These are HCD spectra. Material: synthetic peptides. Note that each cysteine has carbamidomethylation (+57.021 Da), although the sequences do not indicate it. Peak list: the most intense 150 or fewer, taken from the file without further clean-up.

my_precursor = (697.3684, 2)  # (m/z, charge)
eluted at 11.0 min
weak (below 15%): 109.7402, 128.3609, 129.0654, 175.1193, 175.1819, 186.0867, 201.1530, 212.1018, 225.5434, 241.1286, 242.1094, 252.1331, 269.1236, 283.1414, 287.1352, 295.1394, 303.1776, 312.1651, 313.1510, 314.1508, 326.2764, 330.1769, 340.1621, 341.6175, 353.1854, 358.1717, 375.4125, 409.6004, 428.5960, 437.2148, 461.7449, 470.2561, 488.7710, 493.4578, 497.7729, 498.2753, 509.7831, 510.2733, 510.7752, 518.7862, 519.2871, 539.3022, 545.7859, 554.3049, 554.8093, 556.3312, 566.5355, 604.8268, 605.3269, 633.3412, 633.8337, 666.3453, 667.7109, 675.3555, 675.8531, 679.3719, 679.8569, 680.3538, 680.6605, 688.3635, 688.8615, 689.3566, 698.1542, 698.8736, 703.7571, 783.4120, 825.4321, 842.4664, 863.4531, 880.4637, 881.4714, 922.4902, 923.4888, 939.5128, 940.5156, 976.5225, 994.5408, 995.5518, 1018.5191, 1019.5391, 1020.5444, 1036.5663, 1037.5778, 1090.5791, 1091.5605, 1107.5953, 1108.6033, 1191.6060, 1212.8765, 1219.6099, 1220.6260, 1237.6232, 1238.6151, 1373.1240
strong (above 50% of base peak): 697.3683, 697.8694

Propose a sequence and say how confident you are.
  GAGTAPPGTQPRQR (prob. 99%)

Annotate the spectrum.
129.0654 is b2; 175.1193 is y1; 186.0867 is b3; 252.1331 is internal PPG; 269.1236 is b4-H2O; 287.1352 is b4; 303.1776 is y2; 330.1769 is a5; 340.1621 is b5-H2O; 358.1717 is b5; 437.2148 is b6-H2O; 461.7449 is y8-NH3^2; 470.2561 is y8^2; 509.7831 is y9-H2O^2; 510.2733 is y9-NH3^2; 510.7752 is y9-NH3^2 iso1; 518.7862 is y9^2; 519.2871 is y9^2 iso1; 539.3022 is y4-NH3; 545.7859 is y10-NH3^2; 554.3049 is y10^2; 554.8093 is y10^2 iso1; 556.3312 is y4; 604.8268 is y11^2; 605.3269 is y11^2 iso1; 633.3412 is y12^2; 688.3635 is p-H2O^2; 688.8615 is p-NH3^2; 697.3683 is p^2; 697.8694 is p^2 iso1; 825.4321 is y7-NH3; 842.4664 is y7; 922.4902 is y8-NH3; 923.4888 is y8-NH3 iso1; 939.5128 is y8; 940.5156 is y8 iso1; 1019.5391 is y9-NH3; 1020.5444 is y9-NH3 iso1; 1036.5663 is y9; 1037.5778 is y9 iso1; 1090.5791 is y10-NH3; 1091.5605 is b12; 1107.5953 is y10; 1108.6033 is y10 iso1; 1219.6099 is b13

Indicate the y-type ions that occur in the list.
y1, y2, y4, y7, y8, y9, y10, y11 and y12.

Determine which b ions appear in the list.
b2, b3, b4, b5, b12 and b13.

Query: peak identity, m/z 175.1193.
At m/z 175.1193: y1, corresponding to the last residue (R), charge 1+.

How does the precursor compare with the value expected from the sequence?
Theoretical m/z 697.3684; mass error 0.0 ppm.